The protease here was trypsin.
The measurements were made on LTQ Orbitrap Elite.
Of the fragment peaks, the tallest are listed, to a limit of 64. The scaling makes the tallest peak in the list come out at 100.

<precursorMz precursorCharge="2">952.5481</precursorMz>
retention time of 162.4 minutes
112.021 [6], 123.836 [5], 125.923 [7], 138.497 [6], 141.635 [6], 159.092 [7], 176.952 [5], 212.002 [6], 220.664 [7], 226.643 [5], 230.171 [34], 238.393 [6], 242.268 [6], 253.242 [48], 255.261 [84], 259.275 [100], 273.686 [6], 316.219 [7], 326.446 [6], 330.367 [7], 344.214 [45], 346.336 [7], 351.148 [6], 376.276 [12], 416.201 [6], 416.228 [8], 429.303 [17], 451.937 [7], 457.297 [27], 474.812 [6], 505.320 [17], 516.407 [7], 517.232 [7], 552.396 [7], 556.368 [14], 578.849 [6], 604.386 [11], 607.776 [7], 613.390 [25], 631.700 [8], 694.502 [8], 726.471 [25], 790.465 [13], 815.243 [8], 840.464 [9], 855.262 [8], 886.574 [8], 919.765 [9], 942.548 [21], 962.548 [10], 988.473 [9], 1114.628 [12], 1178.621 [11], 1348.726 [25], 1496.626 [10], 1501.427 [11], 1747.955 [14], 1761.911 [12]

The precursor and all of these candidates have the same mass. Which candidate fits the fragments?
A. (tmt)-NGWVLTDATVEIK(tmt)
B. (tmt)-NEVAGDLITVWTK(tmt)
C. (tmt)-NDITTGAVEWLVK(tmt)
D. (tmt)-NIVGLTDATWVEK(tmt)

Select D ((tmt)-NIVGLTDATWVEK(tmt)).

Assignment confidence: 99%
Peak annotations: 159.092 -> immonium W, 230.171 -> cleaved tag, 316.219 -> a1, 344.214 -> b1, 376.276 -> y1, 429.303 -> a2, 457.297 -> b2, 505.320 -> y2, 556.368 -> b3, 604.386 -> y3, 613.390 -> b4, 726.471 -> b5, 790.465 -> y4, 942.548 -> b7, 962.548 -> y6, 1114.628 -> b9, 1178.621 -> y8, 1348.726 -> y10